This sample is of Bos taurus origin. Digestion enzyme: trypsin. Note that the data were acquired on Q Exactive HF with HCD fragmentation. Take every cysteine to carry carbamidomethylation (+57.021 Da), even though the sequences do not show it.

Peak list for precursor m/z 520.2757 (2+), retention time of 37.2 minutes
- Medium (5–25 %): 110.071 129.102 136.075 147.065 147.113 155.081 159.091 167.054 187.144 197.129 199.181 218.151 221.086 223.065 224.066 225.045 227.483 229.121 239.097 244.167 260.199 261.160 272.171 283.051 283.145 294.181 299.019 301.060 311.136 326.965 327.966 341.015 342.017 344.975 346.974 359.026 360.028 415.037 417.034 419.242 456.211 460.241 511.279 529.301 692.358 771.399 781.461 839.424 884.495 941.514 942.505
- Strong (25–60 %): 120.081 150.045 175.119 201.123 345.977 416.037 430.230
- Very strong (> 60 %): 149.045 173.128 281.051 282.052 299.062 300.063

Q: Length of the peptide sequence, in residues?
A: Peptide length = 9 residues.

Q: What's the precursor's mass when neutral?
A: 1038.537 Da, i.e. (m/z − 1.00728) × 2.

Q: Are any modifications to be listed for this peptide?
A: Nope.

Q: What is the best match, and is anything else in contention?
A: SIFYVPDAK
Confidence in the match: confident, 99%
Lower-ranked matches: none close

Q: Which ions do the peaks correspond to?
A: a2+ at 173.128, y4+ at 430.230, b2+ at 201.123, Imm-F at 120.081, y2+ at 218.151, y1+ at 147.113, y1-H2O+ at 129.102, y7+ at 839.424, y5+ at 529.301, Imm-Y at 136.075, precursor-H2O++ at 511.279, y6+ at 692.358

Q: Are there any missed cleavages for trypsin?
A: Zero.

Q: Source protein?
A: Heat shock protein 75 kDa, mitochondrial (TRAP1, Q2TBI4), residues 340 to 348.

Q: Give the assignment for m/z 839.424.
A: The ion y7+ gives the peak at m/z 839.424; it corresponds to the last 7 residues (FYVPDAK), charge 1+.

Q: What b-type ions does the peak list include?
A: b2.